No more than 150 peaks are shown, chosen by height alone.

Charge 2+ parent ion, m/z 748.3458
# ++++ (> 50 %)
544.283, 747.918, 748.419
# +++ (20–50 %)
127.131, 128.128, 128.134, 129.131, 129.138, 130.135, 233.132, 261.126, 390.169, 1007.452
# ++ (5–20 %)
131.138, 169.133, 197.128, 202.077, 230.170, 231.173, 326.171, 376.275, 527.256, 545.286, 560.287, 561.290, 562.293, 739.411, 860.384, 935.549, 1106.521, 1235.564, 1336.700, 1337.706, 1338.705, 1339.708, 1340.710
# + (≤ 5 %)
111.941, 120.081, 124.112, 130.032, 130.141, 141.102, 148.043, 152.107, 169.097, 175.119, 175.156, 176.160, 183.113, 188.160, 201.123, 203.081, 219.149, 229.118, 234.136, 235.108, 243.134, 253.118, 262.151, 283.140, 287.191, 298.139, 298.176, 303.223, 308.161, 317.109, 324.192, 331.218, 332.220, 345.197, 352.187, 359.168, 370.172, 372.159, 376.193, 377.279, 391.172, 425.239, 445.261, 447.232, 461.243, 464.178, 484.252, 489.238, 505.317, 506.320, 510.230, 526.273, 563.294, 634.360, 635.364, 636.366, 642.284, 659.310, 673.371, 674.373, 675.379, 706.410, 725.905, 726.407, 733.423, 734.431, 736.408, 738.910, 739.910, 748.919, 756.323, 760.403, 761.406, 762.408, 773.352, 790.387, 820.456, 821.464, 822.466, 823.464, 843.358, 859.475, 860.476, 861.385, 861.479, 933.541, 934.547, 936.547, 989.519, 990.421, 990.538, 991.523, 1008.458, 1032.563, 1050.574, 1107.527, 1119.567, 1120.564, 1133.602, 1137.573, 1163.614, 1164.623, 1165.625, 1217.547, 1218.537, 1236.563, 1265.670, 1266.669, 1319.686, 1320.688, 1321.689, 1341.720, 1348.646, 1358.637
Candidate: M[Oxidation]IEVFSNDPANSR (0.99)
Chemical formula: C62H98N18O23S
Matched intensity: 57%
Backbone bonds with an ion: 12 of 12
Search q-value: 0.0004
Peaks accounted for: 120.081 [imm. F], 127.131 [reporter ion], 128.128 [reporter ion], 128.134 [reporter ion], 129.131 [reporter ion], 129.138 [reporter ion], 130.135 [reporter ion], 130.141 [reporter ion], 131.138 [reporter ion], 141.102 [PA-28 internal], 169.097 [PA internal], 175.119 [y_1], 197.128 [b_2-64], 201.123 [EV-28 internal], 229.118 [EV internal], 233.132 [a_2], 234.136 [a_2 isotope], 235.108 [FS internal], 243.134 [IE internal], 261.126 [b_2], 262.151 [y_2], 283.140 [PAN internal], 317.109 [SND internal], 326.171 [b_3-64], 359.168 [y_3-17], 370.172 [PANS internal], 372.159 [b_3-18], 376.193 [y_3], 390.169 [b_3], 391.172 [b_3 isotope], 425.239 [b_4-64], 447.232 [y_4], 461.243 [a_4], 464.178 [FSND internal], 489.238 [b_4], 526.273 [y_5-18], 527.256 [y_5-17], 544.283 [y_5], 545.286 [y_5 isotope], 642.284 [y_6-17], 659.310 [y_6], 756.323 [y_7-17], 773.352 [y_7], 843.358 [y_8-17], 860.384 [y_8], 861.385 [y_8 isotope], 990.421 [y_9-17], 1007.452 [y_9], 1008.458 [y_9 isotope], 1106.521 [y_10], 1107.527 [y_10 isotope], 1217.547 [y_11-18], 1235.564 [y_11], 1236.563 [y_11 isotope], 1348.646 [y_12]

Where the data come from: The sample originates from Chryseobacterium sp. P567. The sample: strain: WX1; material: cells; time: 24 h; medium: doxycycline degradation medium. The proteins had been digested by trypsin. Acquisition: HCD on Orbitrap Exploris 480.